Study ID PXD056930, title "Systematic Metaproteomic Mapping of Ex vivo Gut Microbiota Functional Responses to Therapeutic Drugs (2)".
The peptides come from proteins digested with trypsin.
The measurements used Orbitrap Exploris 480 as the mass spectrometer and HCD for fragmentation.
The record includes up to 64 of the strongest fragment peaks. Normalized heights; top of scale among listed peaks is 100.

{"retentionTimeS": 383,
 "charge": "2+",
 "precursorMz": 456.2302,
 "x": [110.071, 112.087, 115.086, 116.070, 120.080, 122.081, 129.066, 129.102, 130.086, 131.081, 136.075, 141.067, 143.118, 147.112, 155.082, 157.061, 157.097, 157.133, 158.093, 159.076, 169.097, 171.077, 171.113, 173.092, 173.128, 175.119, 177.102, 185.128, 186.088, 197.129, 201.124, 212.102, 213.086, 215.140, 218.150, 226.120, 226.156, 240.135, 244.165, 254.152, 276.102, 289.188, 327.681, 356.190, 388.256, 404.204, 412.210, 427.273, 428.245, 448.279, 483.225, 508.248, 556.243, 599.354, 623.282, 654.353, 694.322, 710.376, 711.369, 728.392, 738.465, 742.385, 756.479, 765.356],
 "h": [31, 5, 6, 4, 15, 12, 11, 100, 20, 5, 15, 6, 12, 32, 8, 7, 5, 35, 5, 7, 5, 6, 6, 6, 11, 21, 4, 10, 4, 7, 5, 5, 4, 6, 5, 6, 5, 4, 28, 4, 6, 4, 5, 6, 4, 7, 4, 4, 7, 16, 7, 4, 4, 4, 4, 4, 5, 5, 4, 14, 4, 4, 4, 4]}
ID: GAEHLDAAK
How sure: confident
Formula: C38H62N12O14
Calculated monoisotopic mass: 910.4508 Da
Mass error: -5.5 ppm
Intensity explained: 37%
Cleavages seen: 6 of 8
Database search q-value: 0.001
Peptide ends: one end was not made by the enzyme
Peak annotations:
  147.112 y1
  218.150 y2
  289.188 y3
  654.353 y6
  327.681 y6++
  129.066 b2
  508.248 b5
  623.282 b6
  694.322 b7
  765.356 b8
  129.102 y1-H2O
  130.086 y1-NH3
  201.124 y2-NH3
  110.071 Imm-H